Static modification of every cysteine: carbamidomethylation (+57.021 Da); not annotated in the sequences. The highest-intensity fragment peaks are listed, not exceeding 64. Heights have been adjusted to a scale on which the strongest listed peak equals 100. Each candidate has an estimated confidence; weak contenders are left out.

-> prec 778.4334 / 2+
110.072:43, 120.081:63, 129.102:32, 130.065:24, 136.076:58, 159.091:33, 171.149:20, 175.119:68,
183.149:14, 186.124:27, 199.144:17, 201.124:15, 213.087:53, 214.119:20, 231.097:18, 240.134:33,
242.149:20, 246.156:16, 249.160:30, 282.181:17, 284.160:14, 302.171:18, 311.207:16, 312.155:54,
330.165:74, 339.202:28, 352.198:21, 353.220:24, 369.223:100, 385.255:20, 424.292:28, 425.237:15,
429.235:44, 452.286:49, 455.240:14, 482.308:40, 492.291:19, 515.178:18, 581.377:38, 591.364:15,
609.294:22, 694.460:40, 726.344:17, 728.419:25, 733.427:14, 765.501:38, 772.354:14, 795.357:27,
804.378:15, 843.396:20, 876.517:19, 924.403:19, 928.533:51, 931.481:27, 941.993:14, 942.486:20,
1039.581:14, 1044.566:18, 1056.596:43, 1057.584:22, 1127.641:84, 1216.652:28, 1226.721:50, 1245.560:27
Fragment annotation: 175.119 is y1, 492.291 is y4, 591.364 is y5, 728.419 is y6, 928.533 is y8, 1056.596 is y9, 1127.641 is y10, 231.097 is b2, 330.165 is b3, 429.235 is b4, 213.087 is b2-H2O, 312.155 is b3-H2O, 302.171 is a3, 110.072 is imm H, 120.081 is imm F
Candidate: [+42.0106]-STVVAQSLHVFGLR (prob. 0.99)
Monoisotopic mass: 1554.8518 Da
Mass error: +0.3 ppm
Bonds covered: 9 of 13
Order taken from the database: S1-T2, S7-L8, F11-L13

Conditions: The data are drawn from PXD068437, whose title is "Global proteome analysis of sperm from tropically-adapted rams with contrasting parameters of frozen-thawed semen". The biological material was derived from Ovis aries. Sample details: strain: hair sheep. Digested with trypsin. The instrument used was Q Exactive Plus.